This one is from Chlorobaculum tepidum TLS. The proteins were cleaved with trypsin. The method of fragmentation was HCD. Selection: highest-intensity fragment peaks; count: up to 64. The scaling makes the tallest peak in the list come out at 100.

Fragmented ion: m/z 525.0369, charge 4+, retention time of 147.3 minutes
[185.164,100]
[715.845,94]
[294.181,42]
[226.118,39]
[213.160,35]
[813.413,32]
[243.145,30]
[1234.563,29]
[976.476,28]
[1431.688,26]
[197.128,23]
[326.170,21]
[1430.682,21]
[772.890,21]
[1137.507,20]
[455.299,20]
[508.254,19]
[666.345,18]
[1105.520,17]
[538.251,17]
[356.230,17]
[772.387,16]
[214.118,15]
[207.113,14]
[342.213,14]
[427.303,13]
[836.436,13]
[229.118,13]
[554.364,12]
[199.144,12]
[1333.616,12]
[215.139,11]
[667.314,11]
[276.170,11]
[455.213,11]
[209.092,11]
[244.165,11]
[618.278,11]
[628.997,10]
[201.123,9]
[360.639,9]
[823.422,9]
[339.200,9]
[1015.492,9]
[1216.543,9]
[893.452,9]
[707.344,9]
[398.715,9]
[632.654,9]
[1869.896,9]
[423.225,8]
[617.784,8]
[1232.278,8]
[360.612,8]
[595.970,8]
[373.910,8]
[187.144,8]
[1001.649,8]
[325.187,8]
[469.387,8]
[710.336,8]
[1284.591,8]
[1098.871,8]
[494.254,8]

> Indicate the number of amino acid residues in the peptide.
The peptide is 17 residues long.

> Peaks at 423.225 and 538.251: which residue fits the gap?
Gap: 115.026 | Match: aspartate (D) | Residue mass: 115.027

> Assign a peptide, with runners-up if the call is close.
IVVNKLPVEEYFKDEFK (confidence 99%)

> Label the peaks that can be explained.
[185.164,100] [a2]
[715.845,94] [y11^2]
[294.181,42] [y2]
[226.118,39] [unassigned]
[213.160,35] [b2]
[813.413,32] [y6]
[243.145,30] [internal NK]
[1234.563,29] [y9]
[976.476,28] [y7]
[1431.688,26] [y11 isotope]
[197.128,23] [internal PV]
[326.170,21] [internal PVE]
[1430.682,21] [y11]
[772.890,21] [y12^2 isotope]
[1137.507,20] [unassigned]
[455.299,20] [internal VNKL]
[508.254,19] [unassigned]
[666.345,18] [y5]
[1105.520,17] [y8]
[538.251,17] [y4]
[356.230,17] [internal NKL]
[772.387,16] [y12^2]
[214.118,15] [internal VN]
[207.113,14] [unassigned]
[342.213,14] [internal VNK]
[427.303,13] [unassigned]
[836.436,13] [y13^2]
[229.118,13] [internal VE]
[554.364,12] [b5]
[199.144,12] [internal VV]
[1333.616,12] [unassigned]
[215.139,11] [unassigned]
[667.314,11] [y10^2]
[276.170,11] [y2-H2O]
[455.213,11] [internal PVEE]
[209.092,11] [unassigned]
[244.165,11] [unassigned]
[618.278,11] [internal PVEEY]
[628.997,10] [y15^3]
[201.123,9] [internal VE-CO]
[360.639,9] [unassigned]
[823.422,9] [unassigned]
[339.200,9] [unassigned]
[1015.492,9] [unassigned]
[1216.543,9] [y9-H2O]
[893.452,9] [y14^2]
[707.344,9] [unassigned]
[398.715,9] [unassigned]
[632.654,9] [unassigned]
[1869.896,9] [unassigned]
[423.225,8] [y3]
[617.784,8] [y9^2]
[1232.278,8] [unassigned]
[360.612,8] [unassigned]
[595.970,8] [y14^3]
[373.910,8] [unassigned]
[187.144,8] [unassigned]
[1001.649,8] [unassigned]
[325.187,8] [unassigned]
[469.387,8] [unassigned]
[710.336,8] [unassigned]
[1284.591,8] [unassigned]
[1098.871,8] [unassigned]
[494.254,8] [unassigned]

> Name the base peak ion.
m/z 185.164: a2, the first 2 residues (IV), charge 1+, minus CO.